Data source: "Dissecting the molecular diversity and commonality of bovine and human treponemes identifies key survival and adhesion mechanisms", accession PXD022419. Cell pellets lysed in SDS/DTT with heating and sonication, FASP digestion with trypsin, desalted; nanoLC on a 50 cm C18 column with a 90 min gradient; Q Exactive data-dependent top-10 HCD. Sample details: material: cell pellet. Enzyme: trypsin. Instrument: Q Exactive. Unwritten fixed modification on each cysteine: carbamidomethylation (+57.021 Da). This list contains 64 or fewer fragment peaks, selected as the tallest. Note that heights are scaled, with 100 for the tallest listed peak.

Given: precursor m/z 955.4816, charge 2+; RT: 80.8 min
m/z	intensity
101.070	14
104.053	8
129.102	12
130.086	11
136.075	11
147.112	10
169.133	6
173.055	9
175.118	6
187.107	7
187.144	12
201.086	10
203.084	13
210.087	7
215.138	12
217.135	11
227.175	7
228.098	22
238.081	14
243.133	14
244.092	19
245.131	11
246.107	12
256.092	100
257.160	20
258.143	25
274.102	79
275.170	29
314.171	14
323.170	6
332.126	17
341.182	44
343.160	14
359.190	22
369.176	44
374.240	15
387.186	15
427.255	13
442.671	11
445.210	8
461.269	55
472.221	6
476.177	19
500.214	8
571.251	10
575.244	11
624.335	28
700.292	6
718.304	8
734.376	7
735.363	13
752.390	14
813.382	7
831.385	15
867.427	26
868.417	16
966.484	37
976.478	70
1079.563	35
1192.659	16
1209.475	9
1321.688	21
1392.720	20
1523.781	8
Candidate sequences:
  N(+0.98)GTIMAELLVDQYSVQK - 0.99
Modified residues: deamidation on N1
Chemical formula: C83H136N20O29S
Calculated monoisotopic mass: 1908.9503 Da
Share of listed intensity explained: 79%
Residues whose order the peaks leave open: N1-G2
Peak labels: 101.07 [Imm-Q], 104.05 [Imm-M], 129.10 [y1-18], 130.09 [y1-17], 136.08 [Imm-Y], 147.11 [y1], 173.06 [b2], 187.11 [int SV], 187.14 [int TI-28], 201.09 [int AE], 203.08 [int MA], 215.14 [int TI], 217.14 [int IM-28], 227.18 [int LL], 243.13 [int EL], 244.09 [int DQ], 245.13 [int IM], 246.11 [a3], 256.09 [b3-18], 257.16 [y2-18], 258.14 [y2-17], 274.10 [b3], 275.17 [y2], 314.17 [int AEL], 332.13 [int MAE], 343.16 [int VDQ], 359.19 [a4], 369.18 [b4-18], 374.24 [y3], 387.19 [b4], 427.26 [int AELL], 445.21 [int IMAE], 461.27 [y4], 500.21 [b5-18], 571.25 [b6-18], 624.34 [y5], 700.29 [b7-18], 718.30 [b7], 734.38 [y6-18], 735.36 [y6-17], 752.39 [y6], 813.38 [b8-18], 831.39 [b8], 867.43 [y7], 966.48 [y8], 1079.56 [y9], 1192.66 [y10], 1321.69 [y11], 1392.72 [y12], 1523.78 [y13]